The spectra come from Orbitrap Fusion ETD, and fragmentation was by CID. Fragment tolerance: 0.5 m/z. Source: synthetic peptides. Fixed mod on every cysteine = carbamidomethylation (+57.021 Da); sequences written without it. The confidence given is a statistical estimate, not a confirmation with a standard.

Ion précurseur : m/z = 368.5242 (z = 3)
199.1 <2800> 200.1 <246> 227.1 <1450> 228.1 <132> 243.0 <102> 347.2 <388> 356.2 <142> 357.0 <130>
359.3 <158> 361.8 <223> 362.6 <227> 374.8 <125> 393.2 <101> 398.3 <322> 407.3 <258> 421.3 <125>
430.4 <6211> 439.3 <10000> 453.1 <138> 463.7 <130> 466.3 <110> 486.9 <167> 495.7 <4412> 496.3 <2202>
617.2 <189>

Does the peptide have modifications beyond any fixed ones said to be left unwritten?
Yes, specifically oxidation on M7.

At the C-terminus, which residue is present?
Lysine (K)

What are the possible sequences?
IIEMSHM[+15.9949]VK
Estimated confidence: 90%
Competing matches: IIEM[+15.9949]SHMVK (confidence 5%)
Same sequence; the site is what is uncertain.

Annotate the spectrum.
439.3 → y7++
495.7 → y8++
199.1 → a2
227.1 → b2
347.2 → b6-H2O++
362.6 → parent-H2O+++
617.2 → y5

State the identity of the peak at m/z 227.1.
The peak at m/z 227.1 belongs to b2, i.e. the first 2 residues (II), charge 1+.

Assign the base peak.
The peak at m/z 439.3 is the ion y7++, which here means the last 7 residues (EMSHMVK), charge 2+.

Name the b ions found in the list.
b2.

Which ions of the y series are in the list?
y5, y7 and y8.